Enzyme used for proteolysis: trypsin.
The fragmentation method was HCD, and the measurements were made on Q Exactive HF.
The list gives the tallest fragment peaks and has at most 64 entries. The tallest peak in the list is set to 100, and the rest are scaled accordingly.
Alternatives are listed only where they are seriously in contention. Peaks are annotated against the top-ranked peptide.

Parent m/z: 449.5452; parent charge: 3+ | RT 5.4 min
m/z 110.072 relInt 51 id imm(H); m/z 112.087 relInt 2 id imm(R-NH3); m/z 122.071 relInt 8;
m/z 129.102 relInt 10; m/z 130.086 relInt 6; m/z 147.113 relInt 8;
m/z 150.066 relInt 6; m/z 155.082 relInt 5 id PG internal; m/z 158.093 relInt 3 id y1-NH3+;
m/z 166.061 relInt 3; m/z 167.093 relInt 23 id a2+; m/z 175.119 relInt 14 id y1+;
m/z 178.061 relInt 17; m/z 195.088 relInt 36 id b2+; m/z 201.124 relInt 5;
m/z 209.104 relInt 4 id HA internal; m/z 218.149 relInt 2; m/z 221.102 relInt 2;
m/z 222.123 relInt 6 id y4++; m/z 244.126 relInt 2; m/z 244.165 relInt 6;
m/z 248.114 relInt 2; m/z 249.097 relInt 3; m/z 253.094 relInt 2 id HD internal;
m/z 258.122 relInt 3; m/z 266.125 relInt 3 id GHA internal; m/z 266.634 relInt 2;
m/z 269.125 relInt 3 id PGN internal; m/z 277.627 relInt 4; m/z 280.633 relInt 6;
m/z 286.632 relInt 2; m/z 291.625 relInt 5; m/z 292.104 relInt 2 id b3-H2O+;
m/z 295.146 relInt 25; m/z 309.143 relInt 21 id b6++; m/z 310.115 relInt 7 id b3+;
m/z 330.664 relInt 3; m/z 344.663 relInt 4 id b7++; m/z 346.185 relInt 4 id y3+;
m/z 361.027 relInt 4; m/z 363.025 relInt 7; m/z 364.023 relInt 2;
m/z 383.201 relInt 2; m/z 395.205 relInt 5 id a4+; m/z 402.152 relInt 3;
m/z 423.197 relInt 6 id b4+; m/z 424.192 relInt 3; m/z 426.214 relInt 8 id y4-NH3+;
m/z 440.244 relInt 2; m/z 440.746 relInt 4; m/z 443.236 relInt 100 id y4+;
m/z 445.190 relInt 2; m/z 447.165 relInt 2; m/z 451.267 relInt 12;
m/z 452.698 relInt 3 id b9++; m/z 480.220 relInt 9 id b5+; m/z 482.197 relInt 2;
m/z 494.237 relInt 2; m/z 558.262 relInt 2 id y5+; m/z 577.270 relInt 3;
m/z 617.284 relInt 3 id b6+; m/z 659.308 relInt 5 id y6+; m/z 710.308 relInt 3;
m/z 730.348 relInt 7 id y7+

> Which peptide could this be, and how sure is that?
- GHDIGHATDPGNR | 99%

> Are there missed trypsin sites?
It has none.